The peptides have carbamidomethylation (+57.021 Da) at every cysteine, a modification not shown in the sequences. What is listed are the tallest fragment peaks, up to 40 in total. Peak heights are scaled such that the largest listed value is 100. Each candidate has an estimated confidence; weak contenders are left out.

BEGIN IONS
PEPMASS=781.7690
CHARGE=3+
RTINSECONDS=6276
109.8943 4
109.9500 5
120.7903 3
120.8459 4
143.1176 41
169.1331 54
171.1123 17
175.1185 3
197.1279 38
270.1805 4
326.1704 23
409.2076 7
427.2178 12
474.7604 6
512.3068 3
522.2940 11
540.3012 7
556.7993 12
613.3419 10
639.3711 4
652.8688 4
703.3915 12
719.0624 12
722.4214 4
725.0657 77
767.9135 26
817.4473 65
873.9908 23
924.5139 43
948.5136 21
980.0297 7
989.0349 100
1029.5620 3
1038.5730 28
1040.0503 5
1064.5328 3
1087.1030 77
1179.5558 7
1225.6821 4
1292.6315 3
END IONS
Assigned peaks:
y1: 175.12
y6: 722.42
y8: 948.51
y8^2+: 474.76
y11^2+: 652.87
y12^2+: 703.39
y13^2+: 767.91
y14^2+: 817.45
y15^2+: 873.99
y16^2+: 924.51
y17^2+: 989.03
y18^2+: 1038.57
y19^2+: 1087.10
y19^3+: 725.07
b2: 171.11
y17-H2O^2+: 980.03
y18-H2O^2+: 1029.56
a2: 143.12
int VP-CO: 169.13
int VP: 197.13
int PVE: 326.17
int PVET: 427.22
int PVETI: 540.30
int PVETIV: 639.37
Peptide matches:
1. AVPVETIVETSRIPESIVTFR, 0.99
Chemical formula: C105H175N27O33; Calculated mass: 2342.2846 Da; Precursor mass error: +0.3 ppm; Intensity explained: 87%; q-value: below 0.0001; Protein's organism: Bacteroides intestinalis; Stretches of unproven order: A1-V2, S11-I13, P14-E15, S16-F20

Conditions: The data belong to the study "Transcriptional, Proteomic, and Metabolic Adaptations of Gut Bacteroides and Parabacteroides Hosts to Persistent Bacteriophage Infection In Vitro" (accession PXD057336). Protein cleavage by trypsin. Spectra from Orbitrap Exploris 480, fragmentation method HCD.